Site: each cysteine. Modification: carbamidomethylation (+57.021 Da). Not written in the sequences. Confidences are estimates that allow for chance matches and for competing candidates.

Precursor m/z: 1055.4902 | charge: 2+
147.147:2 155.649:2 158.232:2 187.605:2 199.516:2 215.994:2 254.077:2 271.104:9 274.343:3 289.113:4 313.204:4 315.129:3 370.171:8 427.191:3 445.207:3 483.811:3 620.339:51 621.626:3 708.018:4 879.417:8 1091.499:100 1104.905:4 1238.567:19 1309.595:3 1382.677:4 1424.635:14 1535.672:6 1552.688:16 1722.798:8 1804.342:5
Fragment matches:
  620.339 y5
  879.417 y8 +GSD
  1091.499 y10 +PD
  1238.567 y11 +F
  1309.595 y12 +A
  1424.635 y13 +D
  1552.688 y14 +Q
  1722.798 y16 +GI
  289.113 b3 +SNS
  445.207 b5 +VG
  1535.672 y14-17
  271.104 b3-18
  370.171 b4-18
  427.191 b5-18
  315.129 internal QDA
Match: SNSVGIQDAFPDGSDPTFQK
ID confidence: very strong
Formula: C91H136N24O34
Mass error: +0.4 ppm
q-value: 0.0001
Protein's organism: Mus musculus
Residues the ladder does not order: S1-S3, P11-D12, G13-D15, P16-K20

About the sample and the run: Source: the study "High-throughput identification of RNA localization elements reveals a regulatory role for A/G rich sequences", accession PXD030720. The sample was taken from Mus musculus. Sample conditions: material: RNA pull-down eluate from differentiated neuronal cell lysate; extract: desthiobiotinylated RNA affinity purification. Digestion of the proteins employed trypsin. Instrument used: Q Exactive HF. The software merged each recognised isotope cluster into one peak at charge 1.